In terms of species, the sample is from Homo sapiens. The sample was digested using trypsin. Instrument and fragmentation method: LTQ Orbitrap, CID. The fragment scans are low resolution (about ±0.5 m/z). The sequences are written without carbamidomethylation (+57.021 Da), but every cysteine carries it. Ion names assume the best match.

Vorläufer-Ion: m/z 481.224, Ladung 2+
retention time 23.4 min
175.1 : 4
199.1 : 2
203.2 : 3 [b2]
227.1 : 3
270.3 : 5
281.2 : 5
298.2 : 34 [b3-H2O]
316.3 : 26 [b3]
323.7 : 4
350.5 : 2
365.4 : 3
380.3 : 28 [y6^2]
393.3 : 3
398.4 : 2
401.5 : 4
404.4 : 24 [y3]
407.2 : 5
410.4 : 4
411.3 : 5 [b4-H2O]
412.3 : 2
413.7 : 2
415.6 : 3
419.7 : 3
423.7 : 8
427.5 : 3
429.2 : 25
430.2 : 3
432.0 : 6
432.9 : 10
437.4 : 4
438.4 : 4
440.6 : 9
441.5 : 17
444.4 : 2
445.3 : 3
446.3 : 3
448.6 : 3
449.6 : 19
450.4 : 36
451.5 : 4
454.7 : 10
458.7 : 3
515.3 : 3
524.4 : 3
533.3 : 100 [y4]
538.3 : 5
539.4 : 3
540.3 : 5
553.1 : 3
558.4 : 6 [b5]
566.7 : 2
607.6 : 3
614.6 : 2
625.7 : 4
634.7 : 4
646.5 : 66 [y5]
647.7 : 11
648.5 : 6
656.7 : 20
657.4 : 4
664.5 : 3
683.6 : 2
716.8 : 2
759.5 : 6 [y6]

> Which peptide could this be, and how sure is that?
DSLLENDR
Conf.: fairly confident, 90%
Could also be: nothing close